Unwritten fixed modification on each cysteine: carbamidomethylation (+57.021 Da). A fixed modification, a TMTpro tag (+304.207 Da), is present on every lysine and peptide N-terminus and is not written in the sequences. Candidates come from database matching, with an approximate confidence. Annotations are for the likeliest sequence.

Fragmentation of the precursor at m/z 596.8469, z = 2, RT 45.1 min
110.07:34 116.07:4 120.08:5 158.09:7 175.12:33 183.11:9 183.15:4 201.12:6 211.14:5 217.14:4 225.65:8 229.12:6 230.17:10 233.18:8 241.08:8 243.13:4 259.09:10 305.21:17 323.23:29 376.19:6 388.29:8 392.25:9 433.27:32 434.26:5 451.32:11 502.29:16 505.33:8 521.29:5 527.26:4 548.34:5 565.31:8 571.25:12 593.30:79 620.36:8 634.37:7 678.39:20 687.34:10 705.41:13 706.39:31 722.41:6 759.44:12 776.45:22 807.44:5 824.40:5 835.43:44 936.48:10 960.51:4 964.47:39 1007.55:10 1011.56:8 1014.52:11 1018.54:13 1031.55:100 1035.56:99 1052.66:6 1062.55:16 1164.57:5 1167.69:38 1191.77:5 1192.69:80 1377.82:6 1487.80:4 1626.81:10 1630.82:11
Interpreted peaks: prec (1192.69), y_1 (175.12), b_5 (776.45), intact tag (305.21), b_4 (705.41), y_7 (759.44), b_3 (634.37), y_1-NH3 (158.09), b_1 (434.26), b_2 (521.29)
Suggested sequence: ESLAAIER
Confidence: 90%
Modified residues: only the fixed ones
Intensity explained: 19%
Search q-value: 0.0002
Observed mass: 1191.679 Da

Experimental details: The sample is from Rattus norvegicus. Sample conditions: material: hippocampus; time: aged (70 weeks old at start); tmt mix: ethanol gavage and water gavage rats; fraction: 16. Digested with trypsin. Mass spectrometer: Q Exactive HF.